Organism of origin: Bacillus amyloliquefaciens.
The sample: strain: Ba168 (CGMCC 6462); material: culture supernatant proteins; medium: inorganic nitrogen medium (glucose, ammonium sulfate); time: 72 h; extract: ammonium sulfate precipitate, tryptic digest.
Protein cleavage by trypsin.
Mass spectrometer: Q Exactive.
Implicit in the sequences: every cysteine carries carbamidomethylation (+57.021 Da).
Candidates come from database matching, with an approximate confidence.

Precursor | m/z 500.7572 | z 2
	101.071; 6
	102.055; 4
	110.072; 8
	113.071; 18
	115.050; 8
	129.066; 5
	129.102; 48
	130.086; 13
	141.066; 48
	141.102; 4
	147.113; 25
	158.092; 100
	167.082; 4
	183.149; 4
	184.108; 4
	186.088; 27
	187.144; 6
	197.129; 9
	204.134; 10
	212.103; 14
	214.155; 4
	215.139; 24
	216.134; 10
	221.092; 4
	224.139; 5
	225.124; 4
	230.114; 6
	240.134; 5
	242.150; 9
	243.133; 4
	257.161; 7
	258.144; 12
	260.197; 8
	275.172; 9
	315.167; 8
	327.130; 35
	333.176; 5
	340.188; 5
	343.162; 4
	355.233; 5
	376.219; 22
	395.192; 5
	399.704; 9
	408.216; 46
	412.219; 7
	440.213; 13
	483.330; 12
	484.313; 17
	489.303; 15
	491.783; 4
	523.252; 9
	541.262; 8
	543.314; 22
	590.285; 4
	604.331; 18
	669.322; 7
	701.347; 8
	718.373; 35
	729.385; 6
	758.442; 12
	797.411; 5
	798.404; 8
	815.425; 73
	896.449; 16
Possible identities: {"NAPNDLTQK": "99%"}
Formula: C41H69N13O16
Precursor error: +1.3 ppm
Intensity explained: 67%
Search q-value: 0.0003
Organism: Bacillus amyloliquefaciens
Ions assigned: 101.071 (immonium Q) | 129.102 (y1-H2O) | 130.086 (y1-NH3) | 147.113 (y1) | 158.092 (a2) | 184.108 (int(PN-CO)) | 186.088 (b2) | 187.144 (int(LT-CO)) | 197.129 (int(LT-H2O)) | 212.103 (int(PN)) | 215.139 (int(LT)) | 230.114 (int(TQ)) | 257.161 (y2-H2O) | 258.144 (y2-NH3) | 275.172 (y2) | 327.130 (int(PND)) | 343.162 (int(NDL)) | 376.219 (y3) | 399.704 (y7-NH3(2+)) | 408.216 (y7(2+)) | 440.213 (int(PNDL)) | 489.303 (y4) | 541.262 (int(PNDLT)) | 604.331 (y5) | 669.322 (int(PNDLTQ)) | 701.347 (y6-NH3) | 718.373 (y6) | 797.411 (y7-H2O) | 798.404 (y7-NH3) | 815.425 (y7)